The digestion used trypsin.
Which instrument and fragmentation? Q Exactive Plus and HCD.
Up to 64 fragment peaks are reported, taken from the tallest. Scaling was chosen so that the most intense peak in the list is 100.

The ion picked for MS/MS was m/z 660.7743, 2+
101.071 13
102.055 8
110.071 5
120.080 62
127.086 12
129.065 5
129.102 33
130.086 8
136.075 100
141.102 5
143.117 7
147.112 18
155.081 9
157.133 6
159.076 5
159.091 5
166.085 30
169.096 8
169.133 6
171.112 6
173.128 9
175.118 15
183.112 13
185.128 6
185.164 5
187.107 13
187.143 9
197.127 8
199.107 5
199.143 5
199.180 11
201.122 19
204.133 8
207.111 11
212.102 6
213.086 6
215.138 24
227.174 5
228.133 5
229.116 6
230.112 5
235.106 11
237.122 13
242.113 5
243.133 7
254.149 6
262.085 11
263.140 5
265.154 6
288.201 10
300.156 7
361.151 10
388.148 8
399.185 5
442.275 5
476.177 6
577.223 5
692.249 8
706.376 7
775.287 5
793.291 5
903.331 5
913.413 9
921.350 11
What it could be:
1. M(ox)NVDTDTQYAF: 99%
Precursor mass error: +0.0 ppm | Explained intensity: 39% | Backbone bonds with an ion: 9 of 10 | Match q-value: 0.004 | Measured neutral mass: 1319.534 Da | Peptide ends: one end was not made by the enzyme
Explained peaks: {"imm. Q": 101.07, "imm. F": 120.08, "imm. Y": 136.08, "y(1)": 166.09, "y(2)": 237.12, "b(2)": 262.09, "b(3)": 361.15, "b(4)": 476.18, "b(5)": 577.22, "b(6)": 692.25, "b(7)-18": 775.29, "b(7)": 793.29, "b(8)": 921.35}